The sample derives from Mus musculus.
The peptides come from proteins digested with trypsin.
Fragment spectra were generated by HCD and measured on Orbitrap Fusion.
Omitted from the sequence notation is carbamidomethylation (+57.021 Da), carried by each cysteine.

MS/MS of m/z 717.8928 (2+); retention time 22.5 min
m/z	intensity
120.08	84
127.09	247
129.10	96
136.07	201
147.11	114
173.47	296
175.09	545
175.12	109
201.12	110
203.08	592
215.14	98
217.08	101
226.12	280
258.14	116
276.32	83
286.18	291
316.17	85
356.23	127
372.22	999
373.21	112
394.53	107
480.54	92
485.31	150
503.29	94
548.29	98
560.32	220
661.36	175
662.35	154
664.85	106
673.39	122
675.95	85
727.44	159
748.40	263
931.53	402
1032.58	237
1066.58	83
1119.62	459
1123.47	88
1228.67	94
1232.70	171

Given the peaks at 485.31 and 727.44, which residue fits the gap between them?
The residue matching the gap of 242.13 is lysine (K) with a diglycine remnant of ubiquitin, residue mass 242.14.

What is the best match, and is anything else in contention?
AMLSTGFK(+114.04)IPQK
Confidence: very strong, 99%

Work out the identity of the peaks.
F immonium = 120.08, y1-H2O = 129.10, y1 = 147.11, a2 = 175.09, LS internal = 201.12, b2 = 203.08, PQ internal = 226.12, y2-NH3 = 258.14, b3 = 316.17, K(+114.04)I internal = 356.23, y3 = 372.22, y4 = 485.31, FK(+114.04)I internal = 503.29, GFK(+114.04)I internal = 560.32, y5 = 727.44, y7 = 931.53, y8 = 1032.58, y9 = 1119.62, y10 = 1232.70

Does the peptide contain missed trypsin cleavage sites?
No missed sites.

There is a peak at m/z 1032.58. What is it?
Peak m/z 1032.58 -> y8: the last 8 residues (TGFKIPQK), charge 1+.